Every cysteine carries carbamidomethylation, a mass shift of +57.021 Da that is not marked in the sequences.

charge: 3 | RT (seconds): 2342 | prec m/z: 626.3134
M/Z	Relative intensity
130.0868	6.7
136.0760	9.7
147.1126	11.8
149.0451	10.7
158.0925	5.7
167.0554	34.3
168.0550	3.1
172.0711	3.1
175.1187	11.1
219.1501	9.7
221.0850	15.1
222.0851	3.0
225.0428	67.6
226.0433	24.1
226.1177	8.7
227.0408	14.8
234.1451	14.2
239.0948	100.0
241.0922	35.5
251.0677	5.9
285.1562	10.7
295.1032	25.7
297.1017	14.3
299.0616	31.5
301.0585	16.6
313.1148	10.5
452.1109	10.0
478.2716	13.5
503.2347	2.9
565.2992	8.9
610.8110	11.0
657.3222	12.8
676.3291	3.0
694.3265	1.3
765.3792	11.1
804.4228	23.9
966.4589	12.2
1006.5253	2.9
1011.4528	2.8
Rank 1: NGLEKDPETKAESPFSK
Confidence: firm
PTMs: none
Molecular formula: C81H129N21O30
Monoisotopic mass: 1875.9214 Da
Share of listed intensity explained: 19%
Bonds covered: 8 of 16
Residues whose order the peaks leave open: N1-G2, E4-D6, P7-K10, A11-E12, P14-F15
Annotation: 130.0868 = y_1-17; 147.1126 = y_1; 172.0711 = b_2; 234.1451 = y_2; 285.1562 = b_3; 478.2716 = y_4; 565.2992 = y_5; 610.8110 = y_11^2+; 657.3222 = b_6; 676.3291 = y_6-18; 765.3792 = y_7; 966.4589 = b_9-18

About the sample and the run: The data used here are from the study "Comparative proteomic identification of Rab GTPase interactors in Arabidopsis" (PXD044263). Source organism: Arabidopsis thaliana. Recorded for this sample: strain: Col-0; material: roots; treatment: naphthyl acetic acid; dose: 5 µM; time: 3 days after treatment (17 days growth); medium: 0.3x Murashige and Skoog, 1% sucrose, liquid; extract: anti-GFP co-immunoprecipitation of crosslinked microsomes. The protease here was trypsin. Measurements were performed with Q Exactive as the instrument.